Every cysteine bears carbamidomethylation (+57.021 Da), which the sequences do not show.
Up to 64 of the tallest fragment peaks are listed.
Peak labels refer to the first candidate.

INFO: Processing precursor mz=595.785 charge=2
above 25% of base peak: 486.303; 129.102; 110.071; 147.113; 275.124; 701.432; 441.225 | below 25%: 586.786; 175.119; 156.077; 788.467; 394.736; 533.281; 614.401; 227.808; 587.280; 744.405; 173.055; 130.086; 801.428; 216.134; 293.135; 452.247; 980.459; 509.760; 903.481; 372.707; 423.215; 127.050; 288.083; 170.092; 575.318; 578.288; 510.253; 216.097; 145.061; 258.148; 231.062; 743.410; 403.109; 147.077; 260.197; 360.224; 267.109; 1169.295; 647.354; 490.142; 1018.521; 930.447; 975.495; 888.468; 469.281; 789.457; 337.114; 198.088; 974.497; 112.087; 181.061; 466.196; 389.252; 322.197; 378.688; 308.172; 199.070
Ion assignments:
ion	m/z
y1	175.119
y3	389.252
y4	486.303
y5	614.401
y6	701.432
y7	788.467
y7++	394.736
y8	903.481
y8++	452.247
y9	1018.521
y9++	509.760
b2	173.055
b3	288.083
b4	403.109
b5	490.142
y4-NH3	469.281
a2	145.061
precursor-H2O++	586.786
precursor-NH3++	587.280
R-NH3 immonium	112.087
Leading candidate: GDDDSSKPITR, 99%
PTMs: none | Chemical formula: C47H79N15O21 | Theoretical neutral mass: 1189.5575 Da | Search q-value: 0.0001 | Protein: GPALPP motifs-containing protein 1 (Gpalpp1, Q69ZC8) | Location: 184-194 | Species: Mus musculus | Observed mass: 1189.555 Da | Order not fixed by the main ion series: G1-D2, I9-T10

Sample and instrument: Source species: Mus musculus. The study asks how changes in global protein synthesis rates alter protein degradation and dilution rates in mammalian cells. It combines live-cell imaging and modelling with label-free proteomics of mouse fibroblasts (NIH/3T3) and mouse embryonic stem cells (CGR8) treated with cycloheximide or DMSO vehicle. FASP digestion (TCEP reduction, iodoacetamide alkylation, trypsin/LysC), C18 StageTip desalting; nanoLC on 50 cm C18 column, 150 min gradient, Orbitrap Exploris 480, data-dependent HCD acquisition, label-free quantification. enzyme=trypsin. The spectra come from Orbitrap Exploris 480, and fragmentation was by HCD.